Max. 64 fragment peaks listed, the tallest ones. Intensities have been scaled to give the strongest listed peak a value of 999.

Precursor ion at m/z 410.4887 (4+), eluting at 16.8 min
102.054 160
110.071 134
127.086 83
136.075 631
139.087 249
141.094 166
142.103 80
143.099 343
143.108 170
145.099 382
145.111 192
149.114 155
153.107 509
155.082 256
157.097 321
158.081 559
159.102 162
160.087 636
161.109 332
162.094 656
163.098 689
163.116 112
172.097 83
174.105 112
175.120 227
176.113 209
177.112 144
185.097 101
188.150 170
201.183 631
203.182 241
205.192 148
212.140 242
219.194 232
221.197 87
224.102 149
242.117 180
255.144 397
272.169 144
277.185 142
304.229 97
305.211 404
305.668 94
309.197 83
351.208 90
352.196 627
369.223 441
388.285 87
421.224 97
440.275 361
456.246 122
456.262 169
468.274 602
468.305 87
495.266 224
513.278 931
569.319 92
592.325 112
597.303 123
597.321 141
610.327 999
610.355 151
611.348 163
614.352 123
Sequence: (itraq8)-YEK(itraq8)PGSPPR
Est. probability: 0.99
Molecular formula: C60[13C]14H119N19[15N]2O20 | Theoretical neutral mass: 1637.9351 Da | Precursor error: -5.7 ppm | Share of listed intensity explained: 40% | Bonds covered: 8 of 8 | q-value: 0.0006 | From protein: Fibronectin (FN1, A0ABI7ZUC0) | Protein positions: 2028-2036 | Observed mass: 1637.926 Da | Order taken from the database: none
Explained peaks: y6 at 610.33 | y5 at 513.28 | Imm-Y at 136.08 | y3-NH3 at 352.20 | b1 at 468.27 | y3 at 369.22 | intact tag at 305.21 | y2-NH3 at 255.14 | a1 at 440.28 | y1 at 175.12 | y5-H2O at 495.27 | y4 at 456.26 | Imm-E at 102.05 | y2 at 272.17 | b2 at 597.32 | y6-H2O at 592.33 | y6++ at 305.67 | a2 at 569.32

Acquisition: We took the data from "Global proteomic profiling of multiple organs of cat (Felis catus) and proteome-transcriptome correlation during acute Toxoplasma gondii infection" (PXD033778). The sample material stems from Felis catus. Sample conditions: time: 7 days post-infection. Peptides were generated by digestion with trypsin. These spectra were measured on TripleTOF 5600.